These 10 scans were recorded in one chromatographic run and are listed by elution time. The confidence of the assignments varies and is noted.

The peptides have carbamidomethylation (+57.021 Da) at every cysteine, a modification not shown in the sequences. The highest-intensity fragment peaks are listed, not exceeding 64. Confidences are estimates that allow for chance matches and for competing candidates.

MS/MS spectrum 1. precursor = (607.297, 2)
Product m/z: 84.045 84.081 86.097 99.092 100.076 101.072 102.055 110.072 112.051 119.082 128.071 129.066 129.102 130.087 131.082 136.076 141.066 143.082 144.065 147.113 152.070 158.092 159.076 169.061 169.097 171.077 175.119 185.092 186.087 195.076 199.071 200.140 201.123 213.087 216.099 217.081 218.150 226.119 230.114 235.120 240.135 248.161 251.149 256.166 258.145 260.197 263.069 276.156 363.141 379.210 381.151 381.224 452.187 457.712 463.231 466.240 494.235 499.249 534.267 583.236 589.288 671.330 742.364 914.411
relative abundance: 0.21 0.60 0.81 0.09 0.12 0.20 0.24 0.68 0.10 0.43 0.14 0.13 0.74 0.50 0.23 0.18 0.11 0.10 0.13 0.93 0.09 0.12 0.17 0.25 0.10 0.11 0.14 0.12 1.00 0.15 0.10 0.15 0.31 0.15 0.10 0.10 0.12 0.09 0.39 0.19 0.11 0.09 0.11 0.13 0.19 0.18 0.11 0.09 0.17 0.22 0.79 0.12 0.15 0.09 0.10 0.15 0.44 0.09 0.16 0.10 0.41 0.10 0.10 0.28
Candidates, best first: none found

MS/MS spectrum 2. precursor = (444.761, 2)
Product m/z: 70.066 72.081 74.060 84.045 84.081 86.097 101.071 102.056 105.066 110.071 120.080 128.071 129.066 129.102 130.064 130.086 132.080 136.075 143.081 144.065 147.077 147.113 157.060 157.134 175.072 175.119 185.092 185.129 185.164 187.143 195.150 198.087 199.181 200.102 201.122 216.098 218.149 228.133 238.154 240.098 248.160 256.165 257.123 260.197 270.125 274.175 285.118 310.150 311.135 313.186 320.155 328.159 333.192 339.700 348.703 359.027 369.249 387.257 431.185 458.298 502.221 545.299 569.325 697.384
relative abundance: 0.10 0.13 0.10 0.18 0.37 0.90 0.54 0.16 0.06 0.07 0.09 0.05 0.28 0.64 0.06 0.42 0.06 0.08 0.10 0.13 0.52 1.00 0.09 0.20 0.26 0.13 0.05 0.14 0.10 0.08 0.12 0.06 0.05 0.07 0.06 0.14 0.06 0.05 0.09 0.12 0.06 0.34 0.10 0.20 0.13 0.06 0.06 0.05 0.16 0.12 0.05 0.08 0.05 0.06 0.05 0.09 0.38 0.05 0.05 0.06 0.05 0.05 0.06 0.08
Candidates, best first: unknown

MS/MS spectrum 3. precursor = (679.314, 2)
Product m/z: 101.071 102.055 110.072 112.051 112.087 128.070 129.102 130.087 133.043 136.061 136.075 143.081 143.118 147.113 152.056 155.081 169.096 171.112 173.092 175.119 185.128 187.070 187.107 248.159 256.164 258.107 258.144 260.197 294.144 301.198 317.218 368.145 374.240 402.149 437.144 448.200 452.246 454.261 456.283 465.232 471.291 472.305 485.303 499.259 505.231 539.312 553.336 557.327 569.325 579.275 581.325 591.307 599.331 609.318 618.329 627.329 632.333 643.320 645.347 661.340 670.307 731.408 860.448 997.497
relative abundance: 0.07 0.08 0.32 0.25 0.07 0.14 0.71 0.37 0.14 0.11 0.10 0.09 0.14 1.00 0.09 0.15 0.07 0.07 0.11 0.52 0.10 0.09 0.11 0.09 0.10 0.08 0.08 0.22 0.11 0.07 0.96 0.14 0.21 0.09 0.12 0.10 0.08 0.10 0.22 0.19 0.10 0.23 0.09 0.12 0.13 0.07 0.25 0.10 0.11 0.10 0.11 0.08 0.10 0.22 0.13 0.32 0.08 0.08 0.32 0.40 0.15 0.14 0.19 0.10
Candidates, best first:
#1 EACHELITNDR, high
Calculated mass: 1356.6092 Da
Matched intensity: 20%
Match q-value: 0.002
Taxon: Caenorhabditis elegans
Peak labels: 175.119: y1 | 505.231: y4 | 618.329: y5 | 731.408: y6 | 860.448: y7 | 997.497: y8 | 499.259: y8++ | 579.275: y9++ | 102.055: a1 | 173.092: a2 | 670.307: prec-H2O++ | 110.072: imm(H) | 112.087: imm(R-NH3) | 133.043: imm(C(cam))

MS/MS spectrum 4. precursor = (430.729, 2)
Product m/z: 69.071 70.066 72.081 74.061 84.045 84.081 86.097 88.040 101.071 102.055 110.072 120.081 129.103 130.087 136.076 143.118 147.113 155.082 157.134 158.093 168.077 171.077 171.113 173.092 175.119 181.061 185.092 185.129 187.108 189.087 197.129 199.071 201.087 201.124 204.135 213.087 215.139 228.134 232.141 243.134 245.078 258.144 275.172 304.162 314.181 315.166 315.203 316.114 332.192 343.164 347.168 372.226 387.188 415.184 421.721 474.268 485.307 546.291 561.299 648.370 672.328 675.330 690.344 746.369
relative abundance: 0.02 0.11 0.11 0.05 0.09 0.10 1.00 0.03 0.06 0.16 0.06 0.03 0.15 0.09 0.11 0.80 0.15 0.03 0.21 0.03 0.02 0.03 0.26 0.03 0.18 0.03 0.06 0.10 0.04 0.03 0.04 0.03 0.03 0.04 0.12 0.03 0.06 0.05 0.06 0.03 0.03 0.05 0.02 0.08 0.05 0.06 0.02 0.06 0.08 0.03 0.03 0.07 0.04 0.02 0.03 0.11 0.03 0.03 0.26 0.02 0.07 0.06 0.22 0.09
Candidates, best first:
#1 GLESGLER, medium
Peak labels: 175.119: y1 | 304.162: y2 | 474.268: y4 | 561.299: y5 | 690.344: y6 | 171.113: b2 | 387.188: b4 | 158.093: y1-NH3 | 672.328: y6-H2O | 143.118: a2 | 421.721: prec-H2O++ | 215.139: int. LE-CO | 243.134: int. LE | 258.144: int. SGL | 84.045: imm(E-H2O) | 86.097: imm(L/I) | 102.055: imm(E)

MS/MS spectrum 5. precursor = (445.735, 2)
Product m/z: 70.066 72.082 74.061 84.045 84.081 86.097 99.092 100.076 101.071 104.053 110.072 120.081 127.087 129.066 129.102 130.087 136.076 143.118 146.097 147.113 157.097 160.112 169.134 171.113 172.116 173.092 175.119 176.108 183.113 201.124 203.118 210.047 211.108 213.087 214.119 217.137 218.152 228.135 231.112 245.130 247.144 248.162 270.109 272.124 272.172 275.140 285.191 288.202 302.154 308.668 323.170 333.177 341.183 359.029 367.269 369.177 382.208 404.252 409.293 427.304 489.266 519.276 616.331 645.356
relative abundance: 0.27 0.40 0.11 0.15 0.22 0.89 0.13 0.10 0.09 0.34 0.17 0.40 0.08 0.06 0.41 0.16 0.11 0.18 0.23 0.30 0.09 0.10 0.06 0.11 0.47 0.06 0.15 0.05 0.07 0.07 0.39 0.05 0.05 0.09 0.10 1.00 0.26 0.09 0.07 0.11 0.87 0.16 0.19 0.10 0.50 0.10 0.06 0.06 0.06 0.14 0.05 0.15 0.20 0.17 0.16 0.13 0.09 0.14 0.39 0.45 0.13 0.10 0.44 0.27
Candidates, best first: no confident match

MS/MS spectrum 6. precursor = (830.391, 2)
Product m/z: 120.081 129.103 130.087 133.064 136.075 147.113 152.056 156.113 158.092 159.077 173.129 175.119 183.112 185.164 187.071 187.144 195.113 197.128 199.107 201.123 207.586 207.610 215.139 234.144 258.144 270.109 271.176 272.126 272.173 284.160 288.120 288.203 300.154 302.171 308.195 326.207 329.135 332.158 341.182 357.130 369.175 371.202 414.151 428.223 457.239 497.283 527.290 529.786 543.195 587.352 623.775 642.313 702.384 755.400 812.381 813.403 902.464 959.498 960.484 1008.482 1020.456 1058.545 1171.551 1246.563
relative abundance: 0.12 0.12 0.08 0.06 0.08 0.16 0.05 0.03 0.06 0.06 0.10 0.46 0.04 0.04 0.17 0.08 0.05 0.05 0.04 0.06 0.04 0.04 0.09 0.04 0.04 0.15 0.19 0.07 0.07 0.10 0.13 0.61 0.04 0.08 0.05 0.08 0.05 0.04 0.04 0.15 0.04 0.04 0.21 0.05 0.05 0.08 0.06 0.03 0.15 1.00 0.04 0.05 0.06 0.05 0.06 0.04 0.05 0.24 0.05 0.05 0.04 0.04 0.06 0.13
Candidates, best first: no reliable match

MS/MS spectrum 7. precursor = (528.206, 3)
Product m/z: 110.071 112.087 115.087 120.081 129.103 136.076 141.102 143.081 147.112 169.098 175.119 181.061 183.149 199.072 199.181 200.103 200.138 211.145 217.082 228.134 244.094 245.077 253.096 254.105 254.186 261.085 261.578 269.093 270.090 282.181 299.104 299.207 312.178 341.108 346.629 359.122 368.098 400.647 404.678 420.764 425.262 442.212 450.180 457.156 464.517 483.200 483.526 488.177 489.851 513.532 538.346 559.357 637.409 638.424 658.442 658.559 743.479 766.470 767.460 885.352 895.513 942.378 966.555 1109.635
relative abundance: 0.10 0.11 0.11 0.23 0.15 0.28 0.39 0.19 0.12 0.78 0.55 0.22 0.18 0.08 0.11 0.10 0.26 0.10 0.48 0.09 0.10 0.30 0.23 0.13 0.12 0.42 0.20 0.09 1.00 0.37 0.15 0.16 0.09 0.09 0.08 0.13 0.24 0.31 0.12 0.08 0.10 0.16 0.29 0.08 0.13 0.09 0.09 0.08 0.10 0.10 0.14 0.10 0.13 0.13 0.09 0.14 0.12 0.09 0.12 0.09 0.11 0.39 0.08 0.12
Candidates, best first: no reliable match

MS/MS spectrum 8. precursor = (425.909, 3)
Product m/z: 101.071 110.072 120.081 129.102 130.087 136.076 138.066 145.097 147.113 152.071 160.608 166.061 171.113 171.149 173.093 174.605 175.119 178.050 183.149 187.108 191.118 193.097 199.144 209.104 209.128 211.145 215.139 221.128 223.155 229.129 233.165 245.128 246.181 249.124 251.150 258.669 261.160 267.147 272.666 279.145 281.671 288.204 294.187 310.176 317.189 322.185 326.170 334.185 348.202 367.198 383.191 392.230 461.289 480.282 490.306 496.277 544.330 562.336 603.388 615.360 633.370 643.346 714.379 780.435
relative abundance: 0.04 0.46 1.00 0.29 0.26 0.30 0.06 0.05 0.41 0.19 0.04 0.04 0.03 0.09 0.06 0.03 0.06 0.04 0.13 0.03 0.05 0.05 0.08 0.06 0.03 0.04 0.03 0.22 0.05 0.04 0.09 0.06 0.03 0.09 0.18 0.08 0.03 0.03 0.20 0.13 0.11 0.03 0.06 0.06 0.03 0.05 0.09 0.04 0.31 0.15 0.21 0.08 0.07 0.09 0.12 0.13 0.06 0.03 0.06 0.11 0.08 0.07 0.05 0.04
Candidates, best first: unassigned

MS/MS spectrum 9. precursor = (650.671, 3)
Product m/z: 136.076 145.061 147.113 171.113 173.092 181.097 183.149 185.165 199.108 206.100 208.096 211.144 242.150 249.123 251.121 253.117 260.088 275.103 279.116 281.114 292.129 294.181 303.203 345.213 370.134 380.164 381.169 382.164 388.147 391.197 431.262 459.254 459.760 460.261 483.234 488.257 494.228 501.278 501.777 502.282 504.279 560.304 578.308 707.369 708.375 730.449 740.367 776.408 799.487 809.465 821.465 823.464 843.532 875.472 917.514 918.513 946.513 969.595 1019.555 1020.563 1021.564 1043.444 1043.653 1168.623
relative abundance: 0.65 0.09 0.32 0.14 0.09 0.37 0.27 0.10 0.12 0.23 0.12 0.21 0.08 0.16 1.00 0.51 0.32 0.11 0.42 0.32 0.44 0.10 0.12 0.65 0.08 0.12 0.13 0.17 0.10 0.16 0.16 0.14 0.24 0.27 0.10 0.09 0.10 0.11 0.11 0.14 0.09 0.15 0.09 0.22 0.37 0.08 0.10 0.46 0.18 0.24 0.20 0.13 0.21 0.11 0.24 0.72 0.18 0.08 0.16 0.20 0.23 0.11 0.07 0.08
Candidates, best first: unassigned
Several fragments fit a peptide of similar m/z: YQVIGDNNVAVPTHFFK, charge 3, m/z 650.34; its peaks: 147.113: y1 | 292.129: b2 | 294.181: y2 | 391.197: b3 | 504.279: b4 | 578.308: y4 | 776.408: y6 | 875.472: y7 | 946.513: y8

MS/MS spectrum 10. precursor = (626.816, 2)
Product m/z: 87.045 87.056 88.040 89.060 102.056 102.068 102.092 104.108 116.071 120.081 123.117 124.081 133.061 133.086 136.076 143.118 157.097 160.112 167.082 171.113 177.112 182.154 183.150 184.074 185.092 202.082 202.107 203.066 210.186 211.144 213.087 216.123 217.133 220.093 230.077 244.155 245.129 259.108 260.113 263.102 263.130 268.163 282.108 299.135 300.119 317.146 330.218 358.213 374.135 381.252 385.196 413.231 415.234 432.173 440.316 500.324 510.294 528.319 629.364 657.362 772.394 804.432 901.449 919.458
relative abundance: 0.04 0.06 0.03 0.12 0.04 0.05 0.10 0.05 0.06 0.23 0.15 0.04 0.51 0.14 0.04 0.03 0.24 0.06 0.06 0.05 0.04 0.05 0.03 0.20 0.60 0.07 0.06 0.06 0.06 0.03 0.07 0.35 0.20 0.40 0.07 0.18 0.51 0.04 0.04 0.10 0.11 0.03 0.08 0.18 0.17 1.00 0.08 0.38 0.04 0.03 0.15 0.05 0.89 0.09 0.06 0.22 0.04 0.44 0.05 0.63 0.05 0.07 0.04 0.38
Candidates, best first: no peptide assigned

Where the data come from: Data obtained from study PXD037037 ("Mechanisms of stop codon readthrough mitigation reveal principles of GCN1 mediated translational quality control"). Organisms in this study: Caenorhabditis elegans and Homo sapiens. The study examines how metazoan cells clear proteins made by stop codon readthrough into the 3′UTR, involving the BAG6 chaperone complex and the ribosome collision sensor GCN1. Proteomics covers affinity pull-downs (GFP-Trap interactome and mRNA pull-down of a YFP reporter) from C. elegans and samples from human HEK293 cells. Worm lysates were used for GFP-Trap or UV-crosslinked biotinylated-probe mRNA pull-down. Bound proteins were digested on-bead with the iST kit (trypsin) and measured label-free on a Q Exactive HF. Proteolysis: trypsin. Instrument: Q Exactive HF, HCD.